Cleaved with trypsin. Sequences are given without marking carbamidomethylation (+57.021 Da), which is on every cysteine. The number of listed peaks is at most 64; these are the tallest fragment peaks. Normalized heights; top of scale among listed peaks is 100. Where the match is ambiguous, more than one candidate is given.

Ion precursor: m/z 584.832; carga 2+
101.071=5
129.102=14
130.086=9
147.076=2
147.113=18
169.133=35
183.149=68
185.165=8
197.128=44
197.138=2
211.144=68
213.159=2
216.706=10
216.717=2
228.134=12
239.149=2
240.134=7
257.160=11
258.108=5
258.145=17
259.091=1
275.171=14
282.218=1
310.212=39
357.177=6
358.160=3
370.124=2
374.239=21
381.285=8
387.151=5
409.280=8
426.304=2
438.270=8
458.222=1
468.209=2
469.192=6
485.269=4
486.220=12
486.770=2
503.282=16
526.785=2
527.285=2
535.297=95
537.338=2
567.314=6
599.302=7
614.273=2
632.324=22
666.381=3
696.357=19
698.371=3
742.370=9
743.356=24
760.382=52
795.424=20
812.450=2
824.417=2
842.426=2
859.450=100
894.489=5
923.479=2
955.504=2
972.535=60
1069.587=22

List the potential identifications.
VPLVQEEVQK 99%

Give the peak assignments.
y7 = 859.450, y9 2+ = 535.297, int PL = 211.144, int PL-CO = 183.149, y8 = 972.535, y6 = 760.382, b2 = 197.128, b3 = 310.212, a2 = 169.133, y6-NH3 = 743.356, y9 = 1069.587, y5 = 632.324, y3 = 374.239, b7 = 795.424, int PLVQEE = 696.357, y1 = 147.113, y2-NH3 = 258.145, y4 = 503.282, y2 = 275.171, y1-H2O = 129.102, int VQ = 228.134, int VQEE = 486.220, y2-H2O = 257.160, y6-H2O = 742.370, y1-NH3 = 130.086, a4 = 381.285, b4 = 409.280, int PLVQ = 438.270, int LV-CO = 185.165, int VQE = 357.177, int PLVQE = 567.314, b8 = 894.489, int QE = 258.108, int QEE = 387.151, imm. Q = 101.071, y4-H2O = 485.269, b6 = 666.381, int EEV = 358.160, y8-NH3 = 955.504, y9-NH3 2+ isotope = 527.285, y7-NH3 = 842.426, b5 = 537.338, y9-NH3 2+ = 526.785, int LV = 213.159, y8 2+ = 486.770, a3 = 282.218, int EE = 259.091

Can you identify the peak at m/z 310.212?
Peak m/z 310.212 -> b3: the first 3 residues (VPL), charge 1+.

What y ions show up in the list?
y1, y2, y3, y4, y5, y6, y7, y8 and y9.